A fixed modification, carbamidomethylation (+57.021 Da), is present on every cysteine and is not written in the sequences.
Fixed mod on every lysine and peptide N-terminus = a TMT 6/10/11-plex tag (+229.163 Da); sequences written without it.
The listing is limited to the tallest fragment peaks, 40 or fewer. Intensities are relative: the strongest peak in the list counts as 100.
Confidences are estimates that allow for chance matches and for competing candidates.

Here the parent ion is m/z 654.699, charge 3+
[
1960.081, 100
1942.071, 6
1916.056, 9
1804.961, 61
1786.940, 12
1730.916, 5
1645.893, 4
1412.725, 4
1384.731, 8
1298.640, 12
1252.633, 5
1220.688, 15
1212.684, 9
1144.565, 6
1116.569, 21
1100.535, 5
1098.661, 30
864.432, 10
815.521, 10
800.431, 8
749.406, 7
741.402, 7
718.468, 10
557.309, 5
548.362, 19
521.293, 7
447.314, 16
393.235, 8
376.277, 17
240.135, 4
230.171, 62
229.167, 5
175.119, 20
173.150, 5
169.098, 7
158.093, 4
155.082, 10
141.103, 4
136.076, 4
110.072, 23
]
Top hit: YQIDDKPNNQIR, 99%
Formula: C80[13C]8H142N22[15N]2O26 | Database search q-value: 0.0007 | Protein match: Large ribosomal subunit protein mL65 (MRPS30, Q9NP92) | Location: 231-242 | Species: Homo sapiens
Fragment annotation:
Imm-Y 136.08
y1-17 158.09
y1 175.12
cleaved tag 230.17
b1 393.24
b2 521.29
y6 741.40
b4 749.41
b5 864.43
y7 1098.66

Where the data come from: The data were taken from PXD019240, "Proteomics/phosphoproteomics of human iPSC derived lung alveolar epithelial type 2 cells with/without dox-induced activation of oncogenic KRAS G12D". The sample derives from Homo sapiens. Recorded for this sample: strain: iPSC line with NKX2-1 GFP and SFTPC tdTomato reporters; material: iPSC-derived alveolar epithelial type 2 cells; genotype: doxycycline-inducible KRAS G12D in AAVS1; extract: whole proteome; tmt mix: doxycycline vs vehicle. The proteins had been digested by trypsin. The mass spectrometer was Q Exactive HF-X. The peak lists were processed by MaxQuant, which moves fragments of known charge to their 1+ m/z.